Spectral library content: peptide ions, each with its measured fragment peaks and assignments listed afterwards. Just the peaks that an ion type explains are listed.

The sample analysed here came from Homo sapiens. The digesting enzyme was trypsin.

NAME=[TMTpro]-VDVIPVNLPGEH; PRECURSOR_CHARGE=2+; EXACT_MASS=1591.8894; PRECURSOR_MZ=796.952
       m/z intensidad asignación
   155.081         53    int(PG)
   156.076        680       y(1)
   183.148        120 int(IP-CO)
   211.143         66    int(IP)
   267.107        140   y(2)-H2O
   284.123        109   int(PGE)
   285.118         60       y(2)
   305.213        149 intact tag
   311.170        315   int(PVN)
   342.140        157       y(3)
   376.287        109       a(1)
   404.282        159       b(1)
   421.182         99   y(4)-H2O
   424.254         80  int(IPVN)
   439.193        679       y(4)
   519.309        717       b(2)
   552.276         62       y(5)
   590.383        108       a(3)
   618.377        896       b(3)
   703.466        142       a(4)
   731.461       1000       b(4)
   828.513         87       b(5)
   862.440        116       y(8)
   927.586         75       b(6)
  1041.623        188       b(7)
Est. probability: 99%

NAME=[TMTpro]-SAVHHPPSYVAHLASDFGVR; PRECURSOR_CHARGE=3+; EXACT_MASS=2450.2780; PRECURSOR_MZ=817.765
       m/z intensidad asignación
   175.118        125       y(1)
   209.103         64    int(AH)
   235.118        116    int(HP)
   282.144         77   int(PPS)
   305.214         78 intact tag
   322.188         81   int(AHL)
   330.145         76 int(PSY-H2O)
   348.154         99   int(PSY)
   392.245        132       b(1)
   445.208        105  int(PPSY)
   445.272         78   b(2)-H2O
   463.282        396       b(2)
   478.277        655       y(4)
   534.356        175       a(3)
   544.276        147 int(PPSYV)
   562.351       1000       b(3)
   671.415        486       a(4)
   680.336        102       y(6)
   699.410        993       b(4)
   751.371        318       y(7)
   808.415        128  y(15)(2+)
   808.473        193       a(5)
   836.467        225       b(5)
   864.455        199       y(8)
   865.458        207 y(8) isotope
  1001.515        435       y(9)
  1072.552        385      y(10)
  1073.553        491 y(10) isotope
  1171.623        156      y(11)
  1334.687         73      y(12)
  1403.697         93  y(13)-H2O
  1421.711        149      y(13)
  1518.768        280      y(14)
  1615.819        480      y(15)
Est. probability: 99%

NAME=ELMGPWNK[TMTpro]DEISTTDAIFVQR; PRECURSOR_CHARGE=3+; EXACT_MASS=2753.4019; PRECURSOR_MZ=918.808
       m/z intensidad asignación
   159.091        151     imm(W)
   175.118        388       y(1)
   215.138        540       a(2)
   243.133        169       b(2)
   286.150        135   y(2)-NH3
   305.213        327 intact tag
   549.313        123       y(4)
   662.377        123 int(NK[TMTpro]D)
   733.433        648       y(6)
   848.458        159       y(7)
   849.464        164 y(7) isotope
   949.506        150       y(8)
  1050.556        358       y(9)
  1137.588        837      y(10)
  1138.590       1000 y(10) isotope
  1250.670        345      y(11)
  1251.674        391 y(11) isotope
  1379.714        189      y(12)
  1380.718        251 y(12) isotope
  1494.740        192      y(13)
  1495.743        343 y(13) isotope
Est. probability: 99%